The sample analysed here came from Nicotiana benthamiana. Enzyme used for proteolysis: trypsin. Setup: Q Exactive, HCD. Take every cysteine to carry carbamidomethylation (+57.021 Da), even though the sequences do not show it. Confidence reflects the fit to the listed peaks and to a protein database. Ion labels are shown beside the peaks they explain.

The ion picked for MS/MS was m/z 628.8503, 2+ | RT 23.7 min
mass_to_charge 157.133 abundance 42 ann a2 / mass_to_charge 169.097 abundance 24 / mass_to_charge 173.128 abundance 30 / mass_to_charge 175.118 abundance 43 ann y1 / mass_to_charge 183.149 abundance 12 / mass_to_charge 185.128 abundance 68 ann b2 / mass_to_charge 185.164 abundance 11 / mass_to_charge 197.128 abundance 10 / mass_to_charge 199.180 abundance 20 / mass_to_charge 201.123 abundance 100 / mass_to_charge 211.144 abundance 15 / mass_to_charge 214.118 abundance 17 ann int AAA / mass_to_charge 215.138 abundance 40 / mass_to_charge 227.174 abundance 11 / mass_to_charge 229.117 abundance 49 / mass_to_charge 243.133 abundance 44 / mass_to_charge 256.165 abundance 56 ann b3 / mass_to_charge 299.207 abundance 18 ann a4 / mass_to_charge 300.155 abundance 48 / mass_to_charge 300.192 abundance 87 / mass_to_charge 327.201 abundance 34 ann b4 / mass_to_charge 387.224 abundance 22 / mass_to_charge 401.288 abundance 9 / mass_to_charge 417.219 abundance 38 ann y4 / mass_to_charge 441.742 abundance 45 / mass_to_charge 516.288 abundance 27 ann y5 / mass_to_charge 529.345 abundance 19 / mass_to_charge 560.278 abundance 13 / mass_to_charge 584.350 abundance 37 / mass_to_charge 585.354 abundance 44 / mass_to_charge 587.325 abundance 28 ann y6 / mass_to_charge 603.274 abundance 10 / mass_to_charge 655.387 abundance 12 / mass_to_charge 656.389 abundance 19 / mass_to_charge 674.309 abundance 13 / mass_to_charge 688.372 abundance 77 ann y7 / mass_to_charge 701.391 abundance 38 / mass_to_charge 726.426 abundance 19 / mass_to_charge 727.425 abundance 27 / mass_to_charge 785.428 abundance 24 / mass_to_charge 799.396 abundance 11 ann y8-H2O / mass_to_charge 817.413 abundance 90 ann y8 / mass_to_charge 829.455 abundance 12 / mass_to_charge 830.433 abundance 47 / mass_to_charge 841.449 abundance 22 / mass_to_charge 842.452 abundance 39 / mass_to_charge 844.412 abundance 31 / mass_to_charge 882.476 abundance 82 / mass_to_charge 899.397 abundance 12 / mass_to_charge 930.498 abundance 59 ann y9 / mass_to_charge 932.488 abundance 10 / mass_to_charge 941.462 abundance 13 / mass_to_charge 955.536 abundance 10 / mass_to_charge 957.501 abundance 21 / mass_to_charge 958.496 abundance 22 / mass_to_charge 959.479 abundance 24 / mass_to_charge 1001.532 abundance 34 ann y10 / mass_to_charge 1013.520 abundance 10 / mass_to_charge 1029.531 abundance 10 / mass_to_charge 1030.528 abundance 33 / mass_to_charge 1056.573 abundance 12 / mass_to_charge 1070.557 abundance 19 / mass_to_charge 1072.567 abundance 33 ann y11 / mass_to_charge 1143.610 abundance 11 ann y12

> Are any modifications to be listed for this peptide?
Nope.

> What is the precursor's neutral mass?
By the relation M = (m/z − 1.00728) × 2, M is 1255.686 Da.

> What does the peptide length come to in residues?
Peptide length = 13 residues.

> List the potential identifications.
#1 LAAALETAVGQGR	99%
Apparently also in the isolation window: DLAQEGNEIIR [z=2] - b2 229.117, b3 300.155, y3 401.288, y6 701.391, y7 830.433, y8 958.496, y9 1029.531